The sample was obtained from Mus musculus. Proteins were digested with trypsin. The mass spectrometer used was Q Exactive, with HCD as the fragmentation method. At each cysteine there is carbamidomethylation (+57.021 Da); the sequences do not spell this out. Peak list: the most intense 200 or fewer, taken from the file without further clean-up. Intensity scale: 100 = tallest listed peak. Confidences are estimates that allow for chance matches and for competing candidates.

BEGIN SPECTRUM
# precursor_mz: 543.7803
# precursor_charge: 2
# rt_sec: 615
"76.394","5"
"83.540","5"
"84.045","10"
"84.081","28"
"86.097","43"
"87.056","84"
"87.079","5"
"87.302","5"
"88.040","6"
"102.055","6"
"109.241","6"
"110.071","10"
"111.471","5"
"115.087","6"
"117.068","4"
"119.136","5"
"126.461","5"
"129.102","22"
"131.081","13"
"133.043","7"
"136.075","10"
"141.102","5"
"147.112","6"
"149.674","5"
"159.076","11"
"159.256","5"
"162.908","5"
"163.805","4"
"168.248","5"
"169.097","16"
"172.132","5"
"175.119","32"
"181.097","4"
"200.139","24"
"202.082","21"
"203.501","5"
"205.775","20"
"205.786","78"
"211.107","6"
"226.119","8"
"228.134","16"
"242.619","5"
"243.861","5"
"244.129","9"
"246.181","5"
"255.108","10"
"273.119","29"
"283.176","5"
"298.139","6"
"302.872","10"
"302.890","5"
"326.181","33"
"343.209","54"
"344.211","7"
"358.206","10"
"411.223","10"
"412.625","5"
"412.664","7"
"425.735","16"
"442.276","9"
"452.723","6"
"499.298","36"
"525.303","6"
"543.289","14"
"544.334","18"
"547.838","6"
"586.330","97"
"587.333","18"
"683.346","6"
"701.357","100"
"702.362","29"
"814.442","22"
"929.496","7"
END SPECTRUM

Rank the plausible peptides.
ASNVESGVPAR
Match probability: 0.99

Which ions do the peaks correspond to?
84.045: E-H2O immonium, 87.056: N immonium, 102.055: E immonium, 131.081: a2, 159.076: b2, 175.119: y1, 226.119: internal SGV-H2O, 244.129: internal SGV, 255.108: b3-H2O, 273.119: b3, 326.181: y3-NH3, 343.209: y3, 344.211: y3 isotope, 442.276: y4, 499.298: y5, 586.330: y6, 587.333: y6 isotope, 814.442: y8